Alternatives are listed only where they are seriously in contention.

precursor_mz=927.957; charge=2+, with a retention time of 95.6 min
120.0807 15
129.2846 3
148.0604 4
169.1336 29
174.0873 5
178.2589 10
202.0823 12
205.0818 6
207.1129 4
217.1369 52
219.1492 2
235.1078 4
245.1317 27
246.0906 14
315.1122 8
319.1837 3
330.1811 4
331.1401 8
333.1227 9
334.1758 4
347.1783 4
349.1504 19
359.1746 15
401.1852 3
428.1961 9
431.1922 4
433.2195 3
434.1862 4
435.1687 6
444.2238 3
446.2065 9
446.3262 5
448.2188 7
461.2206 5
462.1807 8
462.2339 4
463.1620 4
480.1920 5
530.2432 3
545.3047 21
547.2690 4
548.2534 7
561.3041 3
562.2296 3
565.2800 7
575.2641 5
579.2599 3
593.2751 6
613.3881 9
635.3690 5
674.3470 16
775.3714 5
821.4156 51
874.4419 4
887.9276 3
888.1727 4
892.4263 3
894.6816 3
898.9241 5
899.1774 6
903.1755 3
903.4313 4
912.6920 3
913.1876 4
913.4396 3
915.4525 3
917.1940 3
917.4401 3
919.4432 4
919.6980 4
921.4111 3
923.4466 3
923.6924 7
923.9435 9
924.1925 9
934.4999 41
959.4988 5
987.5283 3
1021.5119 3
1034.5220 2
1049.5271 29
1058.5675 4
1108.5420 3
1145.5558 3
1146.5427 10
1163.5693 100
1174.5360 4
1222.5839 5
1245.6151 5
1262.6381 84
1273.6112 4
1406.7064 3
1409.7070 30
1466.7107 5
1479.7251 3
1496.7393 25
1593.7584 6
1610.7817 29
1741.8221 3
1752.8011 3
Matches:
  IMNSFVNDIFERIAGE - 99%
Chemical formula: C82H127N21O26S
Cleavages seen: 14 of 15
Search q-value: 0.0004
Observed mass: 1853.899 Da
Order not shown by the fragments: I13-A14
Peak assignments: Imm-F at 120.0807, y1 at 148.0604, int NS-CO at 174.0873, int NS at 202.0823, y2 at 205.0818, int SF-CO at 207.1129, a2 at 217.1369, int SF at 235.1078, b2 at 245.1317, int MN at 246.0906, int MNS-H2O at 315.1122, int NSF-H2O at 331.1401, int MNS at 333.1227, int SFV at 334.1758, int NSF at 349.1504, b3 at 359.1746, b4-H2O at 428.1961, int FER at 433.2195, b4 at 446.2065, int NSFV at 448.2188, int MNSF at 480.1920, y5 at 545.3047, a5 at 565.2800, b5-H2O at 575.2641, b5 at 593.2751, y6 at 674.3470, y7 at 821.4156, p-NH3++ at 919.4432, b8 at 921.4111, y8 at 934.4999, y9 at 1049.5271, y10-H2O at 1145.5558, y10-NH3 at 1146.5427, y10 at 1163.5693, y11-NH3 at 1245.6151, y11 at 1262.6381, y12 at 1409.7070, b12 at 1466.7107, y13-NH3 at 1479.7251, y13 at 1496.7393, y14-NH3 at 1593.7584, y14 at 1610.7817, y15 at 1741.8221

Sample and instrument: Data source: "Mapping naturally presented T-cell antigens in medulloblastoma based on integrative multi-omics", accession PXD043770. Species: Homo sapiens. Sample details: material: brain tumor tissue; clinical group: medulloblastoma; extract: HLA class II immunoprecipitation (Tü39 and L243). Enzyme field: none; sample not digested. Spectra from Orbitrap Fusion Lumos, fragmentation method HCD.